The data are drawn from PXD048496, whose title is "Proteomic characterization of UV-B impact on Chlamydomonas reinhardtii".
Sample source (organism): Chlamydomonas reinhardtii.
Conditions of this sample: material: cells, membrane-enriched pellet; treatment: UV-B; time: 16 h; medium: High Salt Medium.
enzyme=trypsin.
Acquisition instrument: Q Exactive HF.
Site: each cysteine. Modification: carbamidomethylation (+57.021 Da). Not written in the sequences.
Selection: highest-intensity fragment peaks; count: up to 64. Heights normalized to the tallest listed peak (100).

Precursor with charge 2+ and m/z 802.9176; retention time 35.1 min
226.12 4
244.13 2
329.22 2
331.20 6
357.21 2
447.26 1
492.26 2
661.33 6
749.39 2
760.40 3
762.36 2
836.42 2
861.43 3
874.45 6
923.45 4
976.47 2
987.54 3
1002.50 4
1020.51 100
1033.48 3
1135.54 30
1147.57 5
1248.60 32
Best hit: ATALLDPSSGTVGPYR
Probability correct: 99%
Next best: none close
PTMs: none | Molecular formula: C70H113N19O24 | Calculated mass: 1603.8206 Da | Explained intensity: 68% | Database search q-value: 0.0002 | Order not shown by the fragments: A1-A3, G10-V12, G13-R16
Ion assignments: 226.12 = b3-H2O; 244.13 = b3; 329.22 = a4; 357.21 = b4; 492.26 = y4; 749.39 = y7; 836.42 = y8; 923.45 = y9; 1002.50 = y10-H2O; 1020.51 = y10; 1135.54 = y11